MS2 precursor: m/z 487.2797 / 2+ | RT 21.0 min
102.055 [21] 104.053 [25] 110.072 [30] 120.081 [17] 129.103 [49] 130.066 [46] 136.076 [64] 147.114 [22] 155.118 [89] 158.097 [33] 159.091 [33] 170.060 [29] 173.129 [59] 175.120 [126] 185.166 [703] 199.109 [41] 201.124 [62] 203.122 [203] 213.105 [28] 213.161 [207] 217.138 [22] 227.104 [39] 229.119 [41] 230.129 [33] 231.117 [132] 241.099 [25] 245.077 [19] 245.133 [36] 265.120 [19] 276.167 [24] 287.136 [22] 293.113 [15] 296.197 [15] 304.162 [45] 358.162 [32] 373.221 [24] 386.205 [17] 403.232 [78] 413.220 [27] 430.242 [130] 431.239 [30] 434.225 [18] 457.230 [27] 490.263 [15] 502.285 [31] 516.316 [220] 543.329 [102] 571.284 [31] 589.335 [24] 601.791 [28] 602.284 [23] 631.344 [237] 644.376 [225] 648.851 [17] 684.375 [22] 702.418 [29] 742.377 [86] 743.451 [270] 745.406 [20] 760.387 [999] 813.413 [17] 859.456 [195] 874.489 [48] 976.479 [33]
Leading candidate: VMVTLGPTR - 99%
Mods: none
Molecular formula: C42H76N12O12S
Calculated mass: 972.5426 Da
Precursor error: +2.3 ppm
Intensity explained: 26%
Bonds covered: 8 of 8
From protein: Coenzyme A biosynthesis bifunctional protein CoaBC (coaBC, Q725S1)
Taxon: Nitratidesulfovibrio vulgaris
Observed mass: 972.545 Da
Assignments: {"104.05": "imm. M", "175.12": "y1+", "203.12": "a2+", "213.11": "b2-H2O+", "231.12": "b2+", "276.17": "y2+", "373.22": "y3+", "413.22": "b4-H2O+", "430.24": "y4+", "431.24": "b4+", "543.33": "y5+", "644.38": "y6+", "743.45": "y7+", "874.49": "y8+"}
Probable second peptide in the scan: LVEDLVER, charge 2, m/z 486.77; its peaks: b2+ 213.16, y2+ 304.16, y3+ 403.23, b4+ 457.23, y4+ 516.32, y5+ 631.34, y6+ 760.39, y7+ 859.46

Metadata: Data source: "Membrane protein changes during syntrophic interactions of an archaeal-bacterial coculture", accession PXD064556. Species listed for the study: Nitratidesulfovibrio vulgaris str. Hildenborough and Methanococcus maripaludis S2. Conditions of this sample: material: whole cells; medium: CCMA medium, anaerobic, 37 °C; time: stationary phase. Proteins were proteolysed with trypsin. MS/MS on Orbitrap Exploris 480, fragmentation by HCD.